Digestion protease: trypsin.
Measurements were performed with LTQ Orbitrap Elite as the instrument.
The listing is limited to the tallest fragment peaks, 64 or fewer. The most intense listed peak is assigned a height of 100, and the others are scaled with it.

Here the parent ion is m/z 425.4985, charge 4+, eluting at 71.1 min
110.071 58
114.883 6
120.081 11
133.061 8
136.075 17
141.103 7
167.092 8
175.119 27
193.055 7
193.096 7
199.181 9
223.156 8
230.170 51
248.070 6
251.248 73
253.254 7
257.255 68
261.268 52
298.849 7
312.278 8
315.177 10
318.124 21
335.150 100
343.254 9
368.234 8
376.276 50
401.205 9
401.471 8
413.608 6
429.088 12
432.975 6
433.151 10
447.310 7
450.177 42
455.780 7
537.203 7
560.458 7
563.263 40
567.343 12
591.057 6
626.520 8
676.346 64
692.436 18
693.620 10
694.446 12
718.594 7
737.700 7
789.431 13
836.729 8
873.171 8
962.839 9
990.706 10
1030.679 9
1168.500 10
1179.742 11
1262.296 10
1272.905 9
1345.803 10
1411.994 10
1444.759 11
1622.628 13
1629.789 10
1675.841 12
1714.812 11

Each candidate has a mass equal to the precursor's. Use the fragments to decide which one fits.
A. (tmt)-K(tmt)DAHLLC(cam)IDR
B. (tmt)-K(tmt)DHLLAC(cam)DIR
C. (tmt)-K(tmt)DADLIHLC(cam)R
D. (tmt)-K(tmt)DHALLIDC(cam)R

Final answer: D, (tmt)-K(tmt)DHALLIDC(cam)R.

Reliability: very high, 99%
Matched peaks: {"y(2)": 335.150, "y(5)": 676.346, "imm H": 110.071, "cleaved tag": 230.170, "y(3)": 450.177, "y(4)": 563.263, "y(1)": 175.119, "y(2)-NH3": 318.124, "y(6)": 789.431, "y(3)-NH3": 433.151, "b(4)++": 455.780}